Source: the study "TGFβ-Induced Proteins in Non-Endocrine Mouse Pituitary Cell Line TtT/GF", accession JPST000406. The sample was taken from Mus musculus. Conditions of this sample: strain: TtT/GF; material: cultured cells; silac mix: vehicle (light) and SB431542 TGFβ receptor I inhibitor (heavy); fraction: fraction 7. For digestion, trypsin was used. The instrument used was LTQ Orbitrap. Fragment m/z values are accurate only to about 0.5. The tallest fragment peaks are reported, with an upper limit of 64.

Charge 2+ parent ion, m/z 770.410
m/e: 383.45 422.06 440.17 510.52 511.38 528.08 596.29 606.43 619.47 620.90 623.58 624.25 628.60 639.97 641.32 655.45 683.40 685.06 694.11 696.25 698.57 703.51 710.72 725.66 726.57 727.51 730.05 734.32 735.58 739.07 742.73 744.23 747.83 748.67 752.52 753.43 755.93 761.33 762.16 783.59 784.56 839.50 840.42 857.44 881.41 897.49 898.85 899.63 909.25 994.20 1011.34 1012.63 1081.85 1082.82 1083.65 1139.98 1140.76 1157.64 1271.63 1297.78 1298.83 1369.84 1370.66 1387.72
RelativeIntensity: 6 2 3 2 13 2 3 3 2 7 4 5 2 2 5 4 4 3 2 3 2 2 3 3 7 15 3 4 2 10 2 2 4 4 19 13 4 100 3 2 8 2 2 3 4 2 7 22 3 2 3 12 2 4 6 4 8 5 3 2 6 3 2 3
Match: QLSQALDTSNVMVK[+6.0201]
Chance of being right: 0.99
Formula: C58[13C]6H112N18O23S
Monoisotopic mass: 1538.8070 Da
Explained intensity: 55%
Cleavages seen: 10 of 13
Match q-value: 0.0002
Protein: Inverted formin-2 (Inf2, Q0GNC1)
Location: 127-140
Organism: Mus musculus
Precursor neutral mass: 1538.805 Da
Order not fixed by the main ion series: Q1-L2, N10-V11, M12-V13
Marked peaks: 383.45 y3, 440.17 b4-NH3, 510.52 b5-H2O, 511.38 b5-NH3, 596.29 y5, 606.43 y11^2, 623.58 b6-H2O, 683.40 y6, 761.33 precursor-H2O^2, 784.56 y7, 839.50 b8-H2O, 857.44 b8, 899.63 y8, 1012.63 y9, 1083.65 y10, 1140.76 b11-NH3, 1157.64 b11, 1271.63 b12-NH3, 1298.83 y12, 1369.84 b13-H2O, 1387.72 b13